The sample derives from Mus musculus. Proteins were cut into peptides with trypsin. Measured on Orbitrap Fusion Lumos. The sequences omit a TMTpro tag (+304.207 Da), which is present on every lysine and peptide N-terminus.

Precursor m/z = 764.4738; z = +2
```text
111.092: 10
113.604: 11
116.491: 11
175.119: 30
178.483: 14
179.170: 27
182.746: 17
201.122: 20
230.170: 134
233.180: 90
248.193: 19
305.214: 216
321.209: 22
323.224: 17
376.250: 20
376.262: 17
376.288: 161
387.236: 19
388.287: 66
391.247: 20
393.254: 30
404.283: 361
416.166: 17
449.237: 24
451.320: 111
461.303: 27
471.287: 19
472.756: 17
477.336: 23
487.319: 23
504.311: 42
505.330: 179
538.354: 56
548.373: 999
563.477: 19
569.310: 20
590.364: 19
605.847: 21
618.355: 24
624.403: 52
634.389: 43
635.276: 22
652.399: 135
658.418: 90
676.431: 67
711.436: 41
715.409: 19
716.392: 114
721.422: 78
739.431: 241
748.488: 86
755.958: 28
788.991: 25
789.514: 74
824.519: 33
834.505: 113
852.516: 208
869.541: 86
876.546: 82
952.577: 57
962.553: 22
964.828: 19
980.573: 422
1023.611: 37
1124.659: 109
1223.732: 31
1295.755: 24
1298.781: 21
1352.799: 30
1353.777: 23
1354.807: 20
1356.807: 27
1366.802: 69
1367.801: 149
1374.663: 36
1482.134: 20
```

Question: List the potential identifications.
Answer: VTFSLQPK, 99%

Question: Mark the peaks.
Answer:
* 548.373 = y2
* 980.573 = b6
* 404.283 = b1
* 739.431 = b4
* 305.214 = whole tag
* 852.516 = b5
* 505.330 = b2
* 376.288 = a1
* 652.399 = b3
* 834.505 = b5-H2O
* 451.320 = y1
* 1124.659 = y7
* 658.418 = y3-H2O
* 876.546 = y5
* 721.422 = b4-H2O
* 789.514 = y4
* 676.431 = y3
* 952.577 = a6
* 624.403 = a3
* 634.389 = b3-H2O
* 711.436 = a4
* 1023.611 = y6
* 824.519 = a5
* 755.958 = p-NH3++
* 449.237 = int TFSL
* 487.319 = b2-H2O
* 477.336 = a2
* 201.122 = int SL

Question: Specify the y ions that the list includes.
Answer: y1, y2, y3, y4, y5, y6 and y7.

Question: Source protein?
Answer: von Willebrand factor A domain-containing protein 5A (Vwa5a, Q99KC8), residues 531 to 538 (other genes whose proteins hold it: 1).

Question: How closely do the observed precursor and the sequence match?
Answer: The calculated m/z is 764.4732, so the error is +0.8 ppm.

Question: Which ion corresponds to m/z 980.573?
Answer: The ion b6 accounts for m/z 980.573: the first 6 residues (VTFSLQ), charge 1+.